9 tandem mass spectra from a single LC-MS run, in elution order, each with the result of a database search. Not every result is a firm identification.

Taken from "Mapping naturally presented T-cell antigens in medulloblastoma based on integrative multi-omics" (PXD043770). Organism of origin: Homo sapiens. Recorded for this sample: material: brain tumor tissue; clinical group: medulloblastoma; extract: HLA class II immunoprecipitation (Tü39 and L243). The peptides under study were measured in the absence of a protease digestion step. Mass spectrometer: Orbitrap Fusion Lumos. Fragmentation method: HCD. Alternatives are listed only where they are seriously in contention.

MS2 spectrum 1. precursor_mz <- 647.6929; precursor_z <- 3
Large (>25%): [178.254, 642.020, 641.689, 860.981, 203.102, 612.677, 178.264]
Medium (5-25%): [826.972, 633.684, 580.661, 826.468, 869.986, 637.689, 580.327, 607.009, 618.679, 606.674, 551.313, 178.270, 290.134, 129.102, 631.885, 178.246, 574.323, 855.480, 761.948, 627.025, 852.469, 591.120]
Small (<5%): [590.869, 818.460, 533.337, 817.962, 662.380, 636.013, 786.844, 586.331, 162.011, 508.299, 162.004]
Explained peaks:
203.102: y2
290.134: y3
586.331: y15^3+
618.679: y16^3+
533.337: b9^2+
662.380: b11^2+
761.948: b13^2+
826.468: b14^2+
869.986: b15^2+
508.299: b5-18
817.962: b14-17^2+
860.981: b15-18^2+
641.689: p-18^3+
642.020: p-17^3+
818.460: b14-17^2+ 13C
826.972: b14^2+ 13C
Best match: SPKGRVRRKEEAKESPS (probable)
Theoretical neutral mass: 1940.0552 Da
Bonds covered: 7 of 16
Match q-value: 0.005
Residues whose order the peaks leave open: K3-K9, A12-K13, P16-S17

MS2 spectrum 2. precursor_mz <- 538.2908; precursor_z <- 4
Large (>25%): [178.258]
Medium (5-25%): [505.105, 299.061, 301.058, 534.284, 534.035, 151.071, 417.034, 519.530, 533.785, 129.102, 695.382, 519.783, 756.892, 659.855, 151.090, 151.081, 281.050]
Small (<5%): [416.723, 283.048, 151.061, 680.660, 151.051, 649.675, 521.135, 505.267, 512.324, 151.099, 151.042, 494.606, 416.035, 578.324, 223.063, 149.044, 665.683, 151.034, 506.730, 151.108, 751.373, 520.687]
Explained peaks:
578.324: y10^2+
659.855: y11^2+
756.892: y13^2+
695.382: b7
416.723: b8^2+
494.606: b13^3+
649.675: b17^3+
151.081: y3-18^2+
505.267: y9-18^2+
533.785: p-18^4+
534.035: p-17^4+
534.284: p-17^4+ 13C
Best match: RPPTSVGHYKMVKHRGDKG (probable)
Theoretical neutral mass: 2149.1327 Da
Bonds covered: 6 of 18
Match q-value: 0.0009
Residues whose order the peaks leave open: R1-V6, K10-K13, H14-D17, K18-G19

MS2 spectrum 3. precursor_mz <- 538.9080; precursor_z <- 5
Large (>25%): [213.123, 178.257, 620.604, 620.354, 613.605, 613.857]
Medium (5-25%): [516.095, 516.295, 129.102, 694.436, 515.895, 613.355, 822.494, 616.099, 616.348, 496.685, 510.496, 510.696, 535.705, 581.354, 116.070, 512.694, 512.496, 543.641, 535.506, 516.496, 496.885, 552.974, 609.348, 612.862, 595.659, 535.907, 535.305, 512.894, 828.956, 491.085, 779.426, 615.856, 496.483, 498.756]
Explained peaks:
116.070: y1
213.123: y2
779.426: b13^2+
828.956: b14^2+
552.974: b14^3+
595.659: b15^3+
535.305: p-18^5+
535.506: p-17^5+
535.705: p-17^5+ 13C
535.907: p-17^5+ 13C2
Best match: DQKKKEAKEKGTWVQLKRQPAPP (uncertain)

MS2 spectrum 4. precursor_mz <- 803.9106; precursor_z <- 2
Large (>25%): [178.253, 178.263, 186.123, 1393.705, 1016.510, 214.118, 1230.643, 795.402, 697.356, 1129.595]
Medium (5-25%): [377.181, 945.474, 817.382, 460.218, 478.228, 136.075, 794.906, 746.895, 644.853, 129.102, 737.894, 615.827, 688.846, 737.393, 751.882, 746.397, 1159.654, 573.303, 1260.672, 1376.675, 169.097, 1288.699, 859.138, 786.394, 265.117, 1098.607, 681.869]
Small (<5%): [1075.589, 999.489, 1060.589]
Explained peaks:
817.382: y7
945.474: y8
1016.510: y9
1129.595: y10
1230.643: y11
615.827: y11^2+
1393.705: y12
697.356: y12^2+
746.895: y13^2+
214.118: b2
377.181: b3
478.228: b4
1060.589: b9
1159.654: b10
1288.699: b11
644.853: b11^2+
737.393: b13^2+
999.489: y9-17
1376.675: y12-17
688.846: y12-17^2+
460.218: b4-18
573.303: b5-18
186.123: a2
794.906: p-18^2+
795.402: p-17^2+
265.117: int YT
136.075: imm(Y)
737.894: b13^2+ 13C
Best match: NVYTIAKRNVEGQD (secure)
Theoretical neutral mass: 1605.8111 Da
Bonds covered: 11 of 13
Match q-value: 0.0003
Residues whose order the peaks leave open: R8-N9, G12-Q13

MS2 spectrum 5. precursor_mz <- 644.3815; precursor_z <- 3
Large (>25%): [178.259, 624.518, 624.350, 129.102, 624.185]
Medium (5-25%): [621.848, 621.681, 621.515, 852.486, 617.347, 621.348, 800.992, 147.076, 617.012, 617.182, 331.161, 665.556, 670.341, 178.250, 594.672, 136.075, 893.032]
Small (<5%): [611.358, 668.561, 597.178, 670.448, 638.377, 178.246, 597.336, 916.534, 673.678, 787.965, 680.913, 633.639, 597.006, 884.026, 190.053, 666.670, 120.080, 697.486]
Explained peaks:
147.076: y1
331.161: y3
787.965: y14^2+
852.486: y15^2+
916.534: y16^2+
611.358: y16^3+
800.992: b14^2+
893.032: b16^2+
884.026: b16-18^2+
638.377: p-18^3+
136.075: imm(Y)
Best match: VKEQIYKLAKKGLTPSQ (probable)
Theoretical neutral mass: 1930.1251 Da
Bonds covered: 5 of 16
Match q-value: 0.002
Residues whose order the peaks leave open: Q4-T14, P15-S16

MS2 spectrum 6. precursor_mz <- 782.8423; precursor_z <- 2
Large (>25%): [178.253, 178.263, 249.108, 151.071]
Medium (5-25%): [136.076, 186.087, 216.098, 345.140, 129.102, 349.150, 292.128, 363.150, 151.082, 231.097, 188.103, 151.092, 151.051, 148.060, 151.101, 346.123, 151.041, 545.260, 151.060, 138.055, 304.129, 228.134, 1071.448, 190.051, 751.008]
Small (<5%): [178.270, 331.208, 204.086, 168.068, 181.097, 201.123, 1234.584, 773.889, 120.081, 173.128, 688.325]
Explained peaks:
148.060: y1
249.108: y2
363.150: y3
186.087: b2
349.150: b3
231.097: y2-18
345.140: y3-18
346.123: y3-17
545.260: y5-18
136.076: imm(Y)
Best match: ANYQSSTSYSINTE (probable)
Theoretical neutral mass: 1563.6689 Da
Bonds covered: 5 of 13
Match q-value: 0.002
Residues whose order the peaks leave open: A1-N2, Q4-I11

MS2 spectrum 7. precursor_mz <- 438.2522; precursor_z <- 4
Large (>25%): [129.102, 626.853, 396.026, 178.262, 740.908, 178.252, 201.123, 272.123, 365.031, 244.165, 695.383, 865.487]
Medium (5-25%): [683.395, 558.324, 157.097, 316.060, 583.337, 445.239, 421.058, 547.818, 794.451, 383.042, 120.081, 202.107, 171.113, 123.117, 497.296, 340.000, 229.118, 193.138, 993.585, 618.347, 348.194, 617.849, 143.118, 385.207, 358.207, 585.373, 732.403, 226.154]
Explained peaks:
244.165: y2
358.207: y3
445.239: y4
558.324: y5
695.383: y6
348.194: y6^2+
794.451: y7
865.487: y8
993.585: y9
497.296: y9^2+
547.818: y10^2+
583.337: y11^2+
626.853: y12^2+
683.395: y13^2+
740.908: y14^2+
171.113: b2
385.207: b4
129.102: y1-18
226.154: y2-18
617.849: y12-18^2+
143.118: a2
157.097: int GV
201.123: int IS
229.118: int DI
272.123: int GVD
618.347: y12-18^2+ 13C
Best match: LGVDISATKAVHISNPK (secure)
Theoretical neutral mass: 1748.9785 Da
Bonds covered: 14 of 16
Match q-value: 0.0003
Residues whose order the peaks leave open: L1-G2, P16-K17

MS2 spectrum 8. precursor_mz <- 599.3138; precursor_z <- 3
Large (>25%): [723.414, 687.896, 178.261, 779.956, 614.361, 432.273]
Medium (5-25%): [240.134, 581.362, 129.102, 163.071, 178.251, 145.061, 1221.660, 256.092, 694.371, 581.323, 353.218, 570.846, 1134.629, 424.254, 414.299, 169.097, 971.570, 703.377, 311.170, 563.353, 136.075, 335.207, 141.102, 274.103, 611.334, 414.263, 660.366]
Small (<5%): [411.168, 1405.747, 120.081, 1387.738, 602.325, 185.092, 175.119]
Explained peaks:
163.071: y2
169.097: b2
971.570: b9
1134.629: b10
1221.660: b11
611.334: b11^2+
1405.747: b13
703.377: b13^2+
145.061: y2-18
274.103: y3-18
602.325: b11-18^2+
1387.738: b13-18
694.371: b13-18^2+
141.102: a2
136.075: imm(Y)
Best match: APITGYRIVYSPSVEGS (probable)
Theoretical neutral mass: 1794.9152 Da
Bonds covered: 6 of 16
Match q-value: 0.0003
Residues whose order the peaks leave open: A1-P2, I3-V9, P12-S13, V14-E15, G16-S17

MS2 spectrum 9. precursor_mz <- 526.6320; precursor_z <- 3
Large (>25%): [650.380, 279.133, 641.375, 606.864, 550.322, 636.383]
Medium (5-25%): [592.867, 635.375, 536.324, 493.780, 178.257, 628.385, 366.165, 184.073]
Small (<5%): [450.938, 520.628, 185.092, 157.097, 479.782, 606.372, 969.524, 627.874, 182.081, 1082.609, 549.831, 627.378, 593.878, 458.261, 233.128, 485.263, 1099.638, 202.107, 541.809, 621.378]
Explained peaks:
182.081: y1
279.133: y2
366.165: y3
458.261: b8^2+
493.780: b9^2+
1099.638: b10
550.322: b10^2+
606.864: b11^2+
650.380: b12^2+
969.524: b9-17
485.263: b9-17^2+
1082.609: b10-17
541.809: b10-17^2+
641.375: b12-18^2+
520.628: p-18^3+
157.097: int SP-28
185.092: int SP
Best match: GPRRYTIAALLSPY (probable)
Theoretical neutral mass: 1576.8726 Da
Bonds covered: 6 of 13
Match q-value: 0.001
Residues whose order the peaks leave open: G1-A8